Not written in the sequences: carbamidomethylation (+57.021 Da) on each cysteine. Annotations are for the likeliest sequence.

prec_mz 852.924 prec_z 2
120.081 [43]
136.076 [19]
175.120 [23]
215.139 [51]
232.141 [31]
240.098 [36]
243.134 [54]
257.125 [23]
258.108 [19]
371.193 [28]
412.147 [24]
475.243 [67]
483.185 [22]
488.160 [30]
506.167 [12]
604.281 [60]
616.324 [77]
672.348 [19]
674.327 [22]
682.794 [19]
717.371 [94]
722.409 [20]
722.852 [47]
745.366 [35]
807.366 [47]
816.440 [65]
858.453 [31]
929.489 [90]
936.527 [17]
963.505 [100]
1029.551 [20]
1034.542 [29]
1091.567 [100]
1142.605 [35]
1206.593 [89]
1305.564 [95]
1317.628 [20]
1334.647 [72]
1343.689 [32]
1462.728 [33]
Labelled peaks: 175.120: y1 +R | 232.141: y2 +G | 475.243: y4 +GW | 604.281: y5 +E | 717.371: y6 +L | 816.440: y7 +V | 963.505: y8 +F | 1034.542: y9 +A | 1091.567: y10 +G | 1206.593: y11 +D | 1334.647: y12 +Q | 243.134: b2 +IE | 371.193: b3 +Q | 1317.628: y12-NH3 | 722.852: y13-H2O^2 | 215.139: a2 | 240.098: internal-EQ-H2O | 257.125: internal-QQ | 258.108: internal-EQ | 120.081: imm. F
Putative peptide: IEQQDGAFVLEGWGR, very high, 99%
Chemical formula: C76H113N21O24 | Share of listed intensity explained: 60% | Neutral mass: 1703.833 Da

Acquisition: Taxon: Homo sapiens. Conditions of this sample: run type: fraction series; strain: Hep3B; material: cells; health: hepatocellular carcinoma; method: Q Exactive, data-dependent LC-MS/MS; fraction: fraction 6. Spectra were acquired by HCD fragmentation.